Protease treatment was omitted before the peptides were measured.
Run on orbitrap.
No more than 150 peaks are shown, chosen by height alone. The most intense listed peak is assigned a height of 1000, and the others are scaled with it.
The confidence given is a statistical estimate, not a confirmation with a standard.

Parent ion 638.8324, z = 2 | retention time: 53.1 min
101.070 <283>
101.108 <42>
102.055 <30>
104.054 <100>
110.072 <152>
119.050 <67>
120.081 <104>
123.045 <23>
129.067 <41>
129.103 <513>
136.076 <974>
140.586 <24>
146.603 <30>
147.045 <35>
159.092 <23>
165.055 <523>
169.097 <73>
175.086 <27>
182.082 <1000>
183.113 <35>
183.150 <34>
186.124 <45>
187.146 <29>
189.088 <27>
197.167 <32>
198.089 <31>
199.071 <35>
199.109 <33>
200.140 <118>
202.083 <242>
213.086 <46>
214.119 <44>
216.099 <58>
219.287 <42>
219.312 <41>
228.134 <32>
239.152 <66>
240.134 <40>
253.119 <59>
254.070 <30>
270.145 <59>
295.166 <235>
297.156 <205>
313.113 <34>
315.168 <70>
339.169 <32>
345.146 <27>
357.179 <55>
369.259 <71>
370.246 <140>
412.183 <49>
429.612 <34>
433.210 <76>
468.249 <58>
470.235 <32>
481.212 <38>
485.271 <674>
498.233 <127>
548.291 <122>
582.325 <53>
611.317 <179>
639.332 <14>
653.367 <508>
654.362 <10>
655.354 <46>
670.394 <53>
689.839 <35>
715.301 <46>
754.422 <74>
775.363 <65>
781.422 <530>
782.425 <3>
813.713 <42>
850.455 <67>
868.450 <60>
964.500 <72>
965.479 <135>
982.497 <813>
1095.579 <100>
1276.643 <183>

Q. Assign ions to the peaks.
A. y1 +Y = 182.082 | y2 +L = 295.166 | b3 +KQL = 370.246 | b4 +D = 485.271 | b5 +P = 582.325 | b6 +A = 653.367 | b7 +Q = 781.422 | b8 +S = 868.450 | b9 +N = 982.497 | b10 +L = 1095.579 | b10^2+ = 548.291 | y7-NH3 = 775.363 | b2-H2O = 239.152 | b2-NH3 = 240.134 | b4-NH3 = 468.249 | b9-NH3 = 965.479 | a1 = 101.108 | int(PA) = 169.097 | int(QS-H2O) = 198.089 | int(NL-CO) = 200.140 | int(SN) = 202.083 | int(DP) = 213.086 | int(QS) = 216.099 | int(NL) = 228.134 | int(PAQ) = 297.156 | int(SNL) = 315.168 | int(QLD) = 357.179 | int(DPAQ) = 412.183 | int(PAQSN) = 498.233 | int(PAQSNL) = 611.317 | immonium Q = 101.070 | immonium Y = 136.076 | b7 iso1 = 782.425

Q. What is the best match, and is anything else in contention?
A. KQLDPAQSNLY - very high

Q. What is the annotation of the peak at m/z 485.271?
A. It is b4 at m/z 485.271: the first 4 residues (KQLD), charge 1+.

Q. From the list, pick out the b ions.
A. b3, b4, b5, b6, b7, b8, b9 and b10.

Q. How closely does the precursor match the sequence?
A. Theoretical m/z = 638.8302, thus error = +3.4 ppm.